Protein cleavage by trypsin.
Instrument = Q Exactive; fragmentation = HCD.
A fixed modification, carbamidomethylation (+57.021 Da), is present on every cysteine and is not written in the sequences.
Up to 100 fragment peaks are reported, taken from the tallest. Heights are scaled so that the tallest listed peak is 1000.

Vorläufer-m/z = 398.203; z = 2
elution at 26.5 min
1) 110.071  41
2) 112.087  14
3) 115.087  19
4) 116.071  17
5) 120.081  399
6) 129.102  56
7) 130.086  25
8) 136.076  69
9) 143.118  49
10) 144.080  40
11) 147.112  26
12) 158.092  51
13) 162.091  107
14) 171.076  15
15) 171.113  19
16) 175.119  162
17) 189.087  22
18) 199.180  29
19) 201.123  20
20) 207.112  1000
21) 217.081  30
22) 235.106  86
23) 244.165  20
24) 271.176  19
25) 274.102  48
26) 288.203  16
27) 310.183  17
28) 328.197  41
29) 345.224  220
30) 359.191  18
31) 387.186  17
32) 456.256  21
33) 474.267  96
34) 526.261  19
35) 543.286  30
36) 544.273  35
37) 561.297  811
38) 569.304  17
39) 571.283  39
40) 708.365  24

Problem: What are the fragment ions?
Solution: 175.119 is y1 +R, 288.203 is y2 +L, 345.224 is y3 +G, 474.267 is y4 +E, 561.297 is y5 +S, 708.365 is y6 +F, 235.106 is b2 +SF, 158.092 is y1-17, 271.176 is y2-17, 328.197 is y3-17, 456.256 is y4-18, 543.286 is y5-18, 544.273 is y5-17, 207.112 is a2, 143.118 is int(GL-28), 171.113 is int(GL), 189.087 is int(SE-28), 217.081 is int(SE), 274.102 is int(SEG), 387.186 is int(SEGL), 112.087 is imm. R-17, 120.081 is imm. F

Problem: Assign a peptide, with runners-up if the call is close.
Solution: SFSEGLR
How sure: very high, 99%
Close rivals: none in contention